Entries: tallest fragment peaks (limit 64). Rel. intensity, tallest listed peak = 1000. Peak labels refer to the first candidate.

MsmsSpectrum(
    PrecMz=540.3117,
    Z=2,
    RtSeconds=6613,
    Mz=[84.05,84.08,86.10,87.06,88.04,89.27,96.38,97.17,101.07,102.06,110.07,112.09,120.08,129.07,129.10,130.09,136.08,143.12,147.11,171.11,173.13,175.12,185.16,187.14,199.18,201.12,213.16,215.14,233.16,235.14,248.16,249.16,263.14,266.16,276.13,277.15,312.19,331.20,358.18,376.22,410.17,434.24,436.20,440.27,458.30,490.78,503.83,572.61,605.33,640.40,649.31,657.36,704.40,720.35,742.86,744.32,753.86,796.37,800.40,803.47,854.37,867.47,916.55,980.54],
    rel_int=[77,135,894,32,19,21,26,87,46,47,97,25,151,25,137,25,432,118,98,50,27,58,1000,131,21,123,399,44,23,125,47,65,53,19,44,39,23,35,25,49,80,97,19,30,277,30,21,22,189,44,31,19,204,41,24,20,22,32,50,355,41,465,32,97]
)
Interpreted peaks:
Imm-K-NH3: 84.08
Imm-L/I: 86.10
y1-H2O+: 129.10
y1-NH3+: 130.09
Imm-Y: 136.08
y1+: 147.11
a2+: 185.16
internal-LT-CO: 187.14
b2+: 213.16
internal-LT: 215.14
internal-YV-CO: 235.14
y2+: 248.16
internal-LY-CO: 249.16
internal-YV: 263.14
internal-LY: 277.15
internal-PLT: 312.19
internal-M(+15.99)PL: 358.18
b3+: 376.22
internal-YVM(+15.99): 410.17
y7++: 434.24
y4+: 458.30
y8++: 490.78
y5+: 605.33
y6-CH4SO+: 640.40
y6+: 704.40
y7-CH4SO+: 803.47
y7+: 867.47
y8-CH4SO+: 916.55
y8+: 980.54
Best candidate: VLYVM(+15.99)PLTK (prob. 99%)
Theoretical neutral mass: 1078.6097 Da | Mass error: -0.7 ppm | Bond coverage: 7 of 8 | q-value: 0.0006 | Protein: rRNA biogenesis protein RRP5 (Rrp5, Q9VC94) | Location: 314-322 | Precursor neutral mass: 1078.609 Da | Stretches of unproven order: P6-L7

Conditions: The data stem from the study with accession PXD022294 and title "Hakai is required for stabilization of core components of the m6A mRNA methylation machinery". organism=Drosophila melanogaster. The sample: strain: S2R+; material: cells; genotype: control knockdown (lacZ dsRNA). Protease used: trypsin. Setup: Q Exactive Plus, HCD.